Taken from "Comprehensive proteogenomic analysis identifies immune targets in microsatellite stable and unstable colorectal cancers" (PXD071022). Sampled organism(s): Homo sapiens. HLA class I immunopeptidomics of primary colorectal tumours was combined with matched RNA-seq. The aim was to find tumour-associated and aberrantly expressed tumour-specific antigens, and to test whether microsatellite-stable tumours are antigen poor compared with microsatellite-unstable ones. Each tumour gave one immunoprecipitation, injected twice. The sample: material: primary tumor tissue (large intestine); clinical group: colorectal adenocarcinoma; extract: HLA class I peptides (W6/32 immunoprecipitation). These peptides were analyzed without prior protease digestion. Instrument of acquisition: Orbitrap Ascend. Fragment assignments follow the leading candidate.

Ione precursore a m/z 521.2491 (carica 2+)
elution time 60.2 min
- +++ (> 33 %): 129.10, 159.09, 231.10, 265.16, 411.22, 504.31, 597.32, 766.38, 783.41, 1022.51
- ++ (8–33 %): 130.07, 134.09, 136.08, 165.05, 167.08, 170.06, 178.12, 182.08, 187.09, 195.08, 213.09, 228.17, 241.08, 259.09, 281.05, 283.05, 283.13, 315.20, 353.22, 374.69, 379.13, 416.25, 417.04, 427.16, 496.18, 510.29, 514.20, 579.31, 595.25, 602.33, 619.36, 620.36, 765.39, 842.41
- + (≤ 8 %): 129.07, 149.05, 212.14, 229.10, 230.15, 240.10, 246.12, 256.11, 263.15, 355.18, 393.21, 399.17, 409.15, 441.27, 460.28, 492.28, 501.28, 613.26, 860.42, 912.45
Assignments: {"y1": 182.08, "y2": 283.13, "y3": 411.22, "y4": 510.29, "y5": 597.32, "y6": 783.41, "y7": 912.45, "b2": 259.09, "b7": 860.42, "y3-18": 393.21, "y4-18": 492.28, "y5-18": 579.31, "y6-18": 765.39, "y6-17": 766.38, "b2-18": 241.08, "b3-18": 427.16, "b4-18": 514.20, "b5-18": 613.26, "b7-18": 842.41, "a2": 231.10, "int. KT-18": 212.14, "int. VK": 228.17, "int. KT": 230.15, "int. SVK": 315.20, "int. SVKT": 416.25, "int. WSVK": 501.28, "imm Y": 136.08, "imm W": 159.09}
What it could be: {"EEWSVKTY": "very high"}
Chemical formula: C48H68N10O16 | Monoisotopic mass: 1040.4815 Da | Mass error: +2.1 ppm | Intensity explained: 56% | Bond coverage: 7 of 7 | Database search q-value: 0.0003 | Source protein: Adenosine deaminase 2 (ADA2, Q9NZK5) | Protein positions: 262-269 | Taxon: Homo sapiens